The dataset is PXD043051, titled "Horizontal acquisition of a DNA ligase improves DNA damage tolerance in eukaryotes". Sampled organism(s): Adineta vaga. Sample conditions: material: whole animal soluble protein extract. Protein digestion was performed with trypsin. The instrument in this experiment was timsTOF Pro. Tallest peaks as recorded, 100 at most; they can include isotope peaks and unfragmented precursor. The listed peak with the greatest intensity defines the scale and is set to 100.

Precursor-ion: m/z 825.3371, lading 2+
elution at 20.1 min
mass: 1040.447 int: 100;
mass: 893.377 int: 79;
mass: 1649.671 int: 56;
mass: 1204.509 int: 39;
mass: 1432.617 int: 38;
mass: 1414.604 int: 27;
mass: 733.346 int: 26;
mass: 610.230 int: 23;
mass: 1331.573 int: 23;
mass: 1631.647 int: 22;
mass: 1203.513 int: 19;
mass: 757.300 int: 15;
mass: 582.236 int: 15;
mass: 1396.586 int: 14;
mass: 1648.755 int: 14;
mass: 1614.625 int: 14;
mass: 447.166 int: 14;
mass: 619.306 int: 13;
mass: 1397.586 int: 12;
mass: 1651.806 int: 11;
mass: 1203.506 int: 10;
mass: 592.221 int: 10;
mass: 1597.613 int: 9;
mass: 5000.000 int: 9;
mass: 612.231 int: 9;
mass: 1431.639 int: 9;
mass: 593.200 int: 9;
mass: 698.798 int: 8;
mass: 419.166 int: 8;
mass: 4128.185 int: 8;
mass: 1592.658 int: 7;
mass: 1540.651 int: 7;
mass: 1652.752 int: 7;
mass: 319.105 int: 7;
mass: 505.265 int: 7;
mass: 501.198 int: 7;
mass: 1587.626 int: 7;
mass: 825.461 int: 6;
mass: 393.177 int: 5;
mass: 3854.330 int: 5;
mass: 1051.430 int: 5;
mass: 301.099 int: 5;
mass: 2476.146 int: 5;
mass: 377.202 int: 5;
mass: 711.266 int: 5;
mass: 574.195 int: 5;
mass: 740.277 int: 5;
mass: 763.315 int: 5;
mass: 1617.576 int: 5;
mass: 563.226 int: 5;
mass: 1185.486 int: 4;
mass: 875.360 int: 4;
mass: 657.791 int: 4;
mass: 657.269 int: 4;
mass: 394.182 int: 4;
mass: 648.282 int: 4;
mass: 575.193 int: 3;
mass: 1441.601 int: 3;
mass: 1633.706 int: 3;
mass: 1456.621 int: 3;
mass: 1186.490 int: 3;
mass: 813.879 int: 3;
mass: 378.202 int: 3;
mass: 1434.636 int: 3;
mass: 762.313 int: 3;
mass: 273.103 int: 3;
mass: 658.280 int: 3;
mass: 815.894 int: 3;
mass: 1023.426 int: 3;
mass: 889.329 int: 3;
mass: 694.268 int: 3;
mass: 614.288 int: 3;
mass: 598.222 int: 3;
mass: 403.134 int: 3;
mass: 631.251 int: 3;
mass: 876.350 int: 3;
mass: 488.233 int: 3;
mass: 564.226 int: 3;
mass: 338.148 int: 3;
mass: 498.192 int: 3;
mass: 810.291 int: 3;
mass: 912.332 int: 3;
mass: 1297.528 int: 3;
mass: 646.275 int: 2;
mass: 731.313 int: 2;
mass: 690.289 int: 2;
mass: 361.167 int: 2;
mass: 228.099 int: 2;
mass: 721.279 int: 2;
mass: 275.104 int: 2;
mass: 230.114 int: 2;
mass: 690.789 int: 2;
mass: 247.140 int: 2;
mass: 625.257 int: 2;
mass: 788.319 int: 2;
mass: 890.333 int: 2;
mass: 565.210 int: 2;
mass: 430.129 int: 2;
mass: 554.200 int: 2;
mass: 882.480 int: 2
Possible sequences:
1. GC[Carbamidomethyl]TQYFC[Carbamidomethyl]NNQTEK 0.99
Modifications: carbamidomethylation on C2 and carbamidomethylation on C7
Mass error: -0.8 ppm
Explained intensity: 58%
Bond coverage: 10 of 12
Peak labels: y3 = 377.202, y4 = 505.265, y5 = 619.306, y6 = 733.346, y7 = 893.377, y8 = 1040.447, y9 = 1203.513, y10 = 1331.573, y11 = 1432.617, y12 = 1592.658, b3 = 319.105, b4 = 447.166, b5 = 610.230, b6 = 757.300, y4-17 = 488.233, y7-18 = 875.360, y7-17 = 876.350, y8-17 = 1023.426, y9-18 = 1185.486, y11-18 = 1414.604, y12-17^2+ = 788.319, b3-18 = 301.099, b5-18 = 592.221, b5-17 = 593.200, b6-17 = 740.277, a5 = 582.236, prec = 1649.671, TQ internal = 230.114, TQY internal = 393.177, y9-18 M+1 = 1186.490